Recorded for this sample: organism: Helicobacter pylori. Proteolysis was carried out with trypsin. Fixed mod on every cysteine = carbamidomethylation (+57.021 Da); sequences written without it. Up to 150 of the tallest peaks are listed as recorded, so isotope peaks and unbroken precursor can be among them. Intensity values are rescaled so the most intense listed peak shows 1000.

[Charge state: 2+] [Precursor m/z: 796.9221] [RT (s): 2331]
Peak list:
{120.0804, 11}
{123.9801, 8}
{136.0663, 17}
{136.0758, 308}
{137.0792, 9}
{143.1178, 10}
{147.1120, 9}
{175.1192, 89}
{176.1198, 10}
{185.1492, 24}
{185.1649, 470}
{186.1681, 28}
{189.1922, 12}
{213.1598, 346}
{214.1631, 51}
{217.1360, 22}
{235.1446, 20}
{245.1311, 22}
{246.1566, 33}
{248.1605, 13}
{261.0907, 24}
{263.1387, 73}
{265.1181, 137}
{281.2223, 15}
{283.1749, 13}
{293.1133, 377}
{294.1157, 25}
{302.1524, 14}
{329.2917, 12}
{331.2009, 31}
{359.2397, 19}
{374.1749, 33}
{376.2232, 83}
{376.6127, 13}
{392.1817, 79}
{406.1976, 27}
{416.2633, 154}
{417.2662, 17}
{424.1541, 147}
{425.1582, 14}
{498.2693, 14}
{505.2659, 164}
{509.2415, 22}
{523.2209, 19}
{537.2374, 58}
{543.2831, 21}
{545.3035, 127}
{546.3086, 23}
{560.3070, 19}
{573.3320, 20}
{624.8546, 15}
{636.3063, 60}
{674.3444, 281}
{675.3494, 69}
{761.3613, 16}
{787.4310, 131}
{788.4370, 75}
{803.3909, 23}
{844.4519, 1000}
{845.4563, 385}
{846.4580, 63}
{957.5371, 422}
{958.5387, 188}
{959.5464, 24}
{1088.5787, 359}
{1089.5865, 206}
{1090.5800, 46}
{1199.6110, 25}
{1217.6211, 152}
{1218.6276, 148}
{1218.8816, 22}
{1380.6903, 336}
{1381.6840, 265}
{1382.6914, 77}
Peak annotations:
136.0758  imm Y
137.0792  imm Y 13C
175.1192  y1+
176.1198  y1+ 13C
185.1649  a2+
186.1681  a2+ 13C
213.1598  b2+
214.1631  b2+ 13C
217.1360  internal ML-CO
235.1446  internal VY-CO
245.1311  internal ML
246.1566  y2+
261.0907  internal EM
263.1387  internal VY
265.1181  internal YE-CO
293.1133  internal YE
294.1157  internal YE 13C
302.1524  internal MLG
359.2397  y3+
374.1749  internal EML
376.2232  b3+
392.1817  internal VYE
416.2633  y4+
417.2662  y4+ 13C
424.1541  internal YEM
425.1582  internal YEM 13C
505.2659  b4+
523.2209  internal VYEM
537.2374  internal YEML
545.3035  y5+
546.3086  y5+ 13C
636.3063  b5+
674.3444  y6+
675.3494  y6+ 13C
787.4310  y7+
788.4370  y7+ 13C
844.4519  y8+
845.4563  y8+ 13C
846.4580  y8+ 13C2
957.5371  y9+
958.5387  y9+ 13C
959.5464  y9+ 13C2
1088.5787  y10+
1089.5865  y10+ 13C
1090.5800  y10+ 13C2
1199.6110  y11-H2O+
1217.6211  y11+
1218.6276  y11+ 13C
1380.6903  y12+
1381.6840  y12+ 13C
1382.6914  y12+ 13C2
Peptide candidates:
#1 IVYEMLGIEEGLAR, almost certain
Modifications: none; Formula: C71H117N17O22S; Monoisotopic mass: 1591.8280 Da; Precursor error: +1.0 ppm; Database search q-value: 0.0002; Neutral mass: 1591.830 Da; Stretches of unproven order: I1-V2